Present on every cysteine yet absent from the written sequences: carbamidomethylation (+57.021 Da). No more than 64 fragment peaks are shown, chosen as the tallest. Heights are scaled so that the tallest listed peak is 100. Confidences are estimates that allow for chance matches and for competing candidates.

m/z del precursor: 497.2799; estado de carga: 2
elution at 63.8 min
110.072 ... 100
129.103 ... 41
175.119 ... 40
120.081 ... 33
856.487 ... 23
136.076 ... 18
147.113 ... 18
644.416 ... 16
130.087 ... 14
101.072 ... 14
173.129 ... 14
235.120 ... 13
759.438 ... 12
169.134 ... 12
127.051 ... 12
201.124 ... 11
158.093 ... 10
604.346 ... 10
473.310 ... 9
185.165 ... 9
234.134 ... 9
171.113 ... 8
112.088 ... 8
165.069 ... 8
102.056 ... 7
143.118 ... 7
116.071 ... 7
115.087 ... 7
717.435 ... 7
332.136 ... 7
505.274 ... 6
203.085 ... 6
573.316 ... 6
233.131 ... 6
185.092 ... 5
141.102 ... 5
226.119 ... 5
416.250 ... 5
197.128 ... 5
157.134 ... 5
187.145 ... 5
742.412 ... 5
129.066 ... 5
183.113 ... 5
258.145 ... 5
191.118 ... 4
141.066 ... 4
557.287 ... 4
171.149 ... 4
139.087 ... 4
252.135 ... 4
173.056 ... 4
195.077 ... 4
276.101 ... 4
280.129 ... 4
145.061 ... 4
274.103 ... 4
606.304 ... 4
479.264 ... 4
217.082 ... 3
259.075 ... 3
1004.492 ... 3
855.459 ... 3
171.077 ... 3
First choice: HPDGSLVLR
How sure: 95%
Competing matches: none
Molecular formula: C43H72N14O13
Calculated monoisotopic mass: 992.5403 Da
Share of listed intensity explained: 37%
Bond coverage: 4 of 8
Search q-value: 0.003
Protein: Glutamine--tRNA ligase (glnS, Q7WGA6)
Order taken from the database: G4-L8
Peak identities:
- 110.072: imm. H
- 175.119: y1+
- 856.487: y8+
- 644.416: y6+
- 235.120: b2+
- 759.438: y7+
- 158.093: y1-NH3+
- 112.088: imm. R-NH3
- 332.136: b3-H2O+
- 742.412: y7-NH3+
- 258.145: GSL internal

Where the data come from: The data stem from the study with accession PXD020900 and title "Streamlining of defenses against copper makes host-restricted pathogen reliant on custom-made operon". Sample organism: Bordetella bronchiseptica. Experimental condition: material: cells; medium: Stainer-Scholte medium. Enzymatic digestion was performed using trypsin. The mass spectrometer was Q Exactive.